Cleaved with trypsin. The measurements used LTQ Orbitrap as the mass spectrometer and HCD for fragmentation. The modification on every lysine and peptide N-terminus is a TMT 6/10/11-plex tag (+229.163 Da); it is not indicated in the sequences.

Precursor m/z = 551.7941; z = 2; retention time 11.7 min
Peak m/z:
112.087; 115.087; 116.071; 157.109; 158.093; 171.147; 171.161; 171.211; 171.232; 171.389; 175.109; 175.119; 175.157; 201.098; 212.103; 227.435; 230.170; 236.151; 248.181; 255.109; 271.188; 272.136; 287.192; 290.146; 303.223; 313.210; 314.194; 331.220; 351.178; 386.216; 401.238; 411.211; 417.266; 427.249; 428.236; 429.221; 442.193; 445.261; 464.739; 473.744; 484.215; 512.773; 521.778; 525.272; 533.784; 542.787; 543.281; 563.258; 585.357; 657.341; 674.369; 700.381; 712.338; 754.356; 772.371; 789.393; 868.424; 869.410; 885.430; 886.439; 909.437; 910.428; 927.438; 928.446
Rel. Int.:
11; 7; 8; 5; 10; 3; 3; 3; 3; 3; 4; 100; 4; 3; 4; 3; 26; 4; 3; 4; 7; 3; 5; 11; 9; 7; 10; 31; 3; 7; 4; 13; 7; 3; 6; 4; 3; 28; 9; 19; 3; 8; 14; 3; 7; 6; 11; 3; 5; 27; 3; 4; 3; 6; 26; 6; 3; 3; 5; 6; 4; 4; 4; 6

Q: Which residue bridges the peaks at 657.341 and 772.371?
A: The spacing of 115.030 matches aspartate (D), whose residue mass is 115.027.

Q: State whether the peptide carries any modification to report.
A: No, there is none to report.

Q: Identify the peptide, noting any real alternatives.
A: TNPDDRR [0.90]

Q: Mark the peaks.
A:
y1 +R	175.119
b1 +T	331.220
b2 +N	445.261
b4 +PD	657.341
b5 +D	772.371
b6^2+ +R	464.739
y1-18	157.109
y1-17	158.093
y2-18	313.210
y2-17	314.194
y3-17	429.221
y4-18^2+	272.136
b2-18	427.249
b2-17	428.236
b5-18	754.356
a1	303.223
a2	417.266
prec-18^2+	542.787
prec-17^2+	543.281
internal NP	212.103
internal PDDR	484.215
imm R-17	112.087
whole tag	230.170

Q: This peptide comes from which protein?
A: Thymidylate synthase (TYMS, P04818), residues 170 to 176.

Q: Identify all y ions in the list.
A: y1.